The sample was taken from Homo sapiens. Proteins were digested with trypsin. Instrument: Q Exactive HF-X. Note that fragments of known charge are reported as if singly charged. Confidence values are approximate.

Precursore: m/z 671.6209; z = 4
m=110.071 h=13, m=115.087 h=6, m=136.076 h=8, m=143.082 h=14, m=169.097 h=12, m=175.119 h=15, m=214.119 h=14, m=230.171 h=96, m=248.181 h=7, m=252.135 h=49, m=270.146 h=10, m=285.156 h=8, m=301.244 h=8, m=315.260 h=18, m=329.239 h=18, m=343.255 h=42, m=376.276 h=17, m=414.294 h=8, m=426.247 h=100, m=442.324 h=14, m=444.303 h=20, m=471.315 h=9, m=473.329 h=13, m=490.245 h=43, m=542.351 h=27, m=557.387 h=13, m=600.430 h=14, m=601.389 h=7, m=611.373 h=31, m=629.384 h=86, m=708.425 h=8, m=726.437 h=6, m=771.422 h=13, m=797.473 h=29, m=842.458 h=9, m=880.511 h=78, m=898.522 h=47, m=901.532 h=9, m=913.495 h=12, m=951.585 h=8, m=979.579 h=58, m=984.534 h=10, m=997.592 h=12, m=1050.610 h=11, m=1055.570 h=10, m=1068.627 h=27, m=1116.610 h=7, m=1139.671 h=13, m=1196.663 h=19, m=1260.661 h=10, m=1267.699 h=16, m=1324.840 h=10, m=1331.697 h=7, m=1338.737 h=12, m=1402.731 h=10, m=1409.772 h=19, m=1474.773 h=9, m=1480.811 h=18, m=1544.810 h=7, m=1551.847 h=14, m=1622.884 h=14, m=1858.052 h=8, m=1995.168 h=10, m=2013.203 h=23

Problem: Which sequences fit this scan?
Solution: [TMT6plex]-LAGASPATVAAAAAAGSGPK[TMT6plex]DPM[Oxidation]AR
How sure: 99%

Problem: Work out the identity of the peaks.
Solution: 115.087 internal AA-CO; 143.082 internal AA; 169.097 internal PA; 175.119 y1; 214.119 internal AAA; 230.171 whole tag; 252.135 internal PAT-H2O; 270.146 internal PAT; 285.156 internal AAAA; 315.260 a1; 343.255 b1; 414.294 b2; 426.247 y4-CH4SO; 471.315 b3; 490.245 y4; 542.351 b4; 601.389 a5; 611.373 b5-H2O; 629.384 b5; 708.425 b6-H2O; 726.437 b6; 797.473 b7; 880.511 b8-H2O; 898.522 b8; 979.579 b9-H2O; 997.592 b9; 1050.610 b10-H2O; 1068.627 b10; 1116.610 y8; 1139.671 b11; 1196.663 y10-CH4SO; 1260.661 y10; 1267.699 y11-CH4SO; 1331.697 y11; 1338.737 y12-CH4SO; 1402.731 y12; 1409.772 y13-CH4SO; 1480.811 y14-CH4SO; 1544.810 y14; 1551.847 y15-CH4SO; 1622.884 y16-CH4SO

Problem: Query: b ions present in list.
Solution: b1, b2, b3, b4, b5, b6, b7, b8, b9, b10 and b11.